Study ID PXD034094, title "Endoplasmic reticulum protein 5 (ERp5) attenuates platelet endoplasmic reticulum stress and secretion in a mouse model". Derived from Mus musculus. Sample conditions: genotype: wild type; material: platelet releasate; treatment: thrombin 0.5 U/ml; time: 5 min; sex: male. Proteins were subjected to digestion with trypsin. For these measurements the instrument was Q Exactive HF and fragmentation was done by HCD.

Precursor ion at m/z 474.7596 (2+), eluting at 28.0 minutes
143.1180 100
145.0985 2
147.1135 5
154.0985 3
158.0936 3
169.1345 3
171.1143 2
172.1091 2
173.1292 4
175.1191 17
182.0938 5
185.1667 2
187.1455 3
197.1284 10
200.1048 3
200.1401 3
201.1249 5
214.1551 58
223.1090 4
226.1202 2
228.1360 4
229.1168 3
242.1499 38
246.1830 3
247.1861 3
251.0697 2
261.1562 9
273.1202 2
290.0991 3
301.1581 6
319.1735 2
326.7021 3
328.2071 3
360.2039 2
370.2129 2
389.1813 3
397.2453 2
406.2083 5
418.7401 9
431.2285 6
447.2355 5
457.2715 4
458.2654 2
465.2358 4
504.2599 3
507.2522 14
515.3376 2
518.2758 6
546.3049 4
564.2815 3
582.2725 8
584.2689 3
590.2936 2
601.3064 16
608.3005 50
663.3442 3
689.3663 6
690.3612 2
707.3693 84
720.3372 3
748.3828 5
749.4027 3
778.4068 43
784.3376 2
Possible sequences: {"(+57.02)-LAVTTSGSR": 0.85, "none of these": 0.15}
Explained intensity: 69% | Bond coverage: 7 of 8 | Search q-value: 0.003 | Source protein: Prothrombin (F2, P00735) | Organism: Bos taurus | Measured neutral mass: 947.505 Da | Residues the ladder does not order: G7-S8
Matched peaks: 143.12 [a1], 707.37 [y7], 214.16 [a2], 608.30 [y6], 778.41 [y8], 242.15 [b2], 175.12 [y1], 507.25 [y5], 201.12 [int VT], 406.21 [y4], 173.13 [int VT-CO], 158.09 [y1-NH3], 389.18 [y4-NH3], 319.17 [y3], 590.29 [y6-H2O], 171.11 [b1]